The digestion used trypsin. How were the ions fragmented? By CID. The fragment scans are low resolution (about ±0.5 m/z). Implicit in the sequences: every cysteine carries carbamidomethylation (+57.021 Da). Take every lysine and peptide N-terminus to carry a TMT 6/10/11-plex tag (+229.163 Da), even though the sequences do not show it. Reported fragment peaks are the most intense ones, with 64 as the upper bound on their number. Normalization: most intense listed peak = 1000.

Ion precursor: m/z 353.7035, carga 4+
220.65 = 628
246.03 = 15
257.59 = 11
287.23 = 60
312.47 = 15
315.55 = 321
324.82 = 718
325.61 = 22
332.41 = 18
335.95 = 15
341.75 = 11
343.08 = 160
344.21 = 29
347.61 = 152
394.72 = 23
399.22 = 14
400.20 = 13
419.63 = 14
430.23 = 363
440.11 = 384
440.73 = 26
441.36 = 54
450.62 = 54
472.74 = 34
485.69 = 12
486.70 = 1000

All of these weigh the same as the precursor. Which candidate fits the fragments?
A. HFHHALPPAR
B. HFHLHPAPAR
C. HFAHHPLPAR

Selected: A, HFHHALPPAR. Per candidate, the matched b and y ions number 11 for A, 4 for B and 5 for C.

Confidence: 99%
Peaks accounted for: b(6)²⁺ = 486.70, b(6)³⁺ = 324.82, y(4)²⁺ = 220.65, y(4) = 440.11, b(5)²⁺ = 430.23, y(3) = 343.08, b(4)²⁺ = 394.72